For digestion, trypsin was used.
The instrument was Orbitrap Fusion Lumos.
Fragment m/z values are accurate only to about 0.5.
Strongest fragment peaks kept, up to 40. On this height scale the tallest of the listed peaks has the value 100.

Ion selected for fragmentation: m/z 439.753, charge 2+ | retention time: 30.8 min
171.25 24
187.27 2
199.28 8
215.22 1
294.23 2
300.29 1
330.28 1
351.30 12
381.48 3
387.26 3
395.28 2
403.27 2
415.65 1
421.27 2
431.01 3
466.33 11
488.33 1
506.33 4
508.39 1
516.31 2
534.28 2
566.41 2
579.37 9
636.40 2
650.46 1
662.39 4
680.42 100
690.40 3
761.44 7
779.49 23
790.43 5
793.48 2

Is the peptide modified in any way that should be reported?
Nope.

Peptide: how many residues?
Residues: 8.

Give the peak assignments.
| m/z | ion |
|---|---|
| 294.23 | y2+ +FK |
| 351.30 | y3+ +G |
| 466.33 | y4+ +D |
| 579.37 | y5+ +L |
| 680.42 | y6+ +T |
| 779.49 | y7+ +V |
| 199.28 | b2+ +VV |
| 662.39 | y6-H2O+ |
| 761.44 | y7-H2O+ |
| 395.28 | b4-H2O+ |
| 171.25 | a2+ |
| 431.01 | p-H2O++ |

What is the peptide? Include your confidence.
VVTLDGFK (near certain)

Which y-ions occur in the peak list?
y2, y3, y4, y5, y6 and y7.

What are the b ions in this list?
b2.

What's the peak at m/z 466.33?
mz=466.33; ion=y4+; description=the last 4 residues (DGFK), charge 1+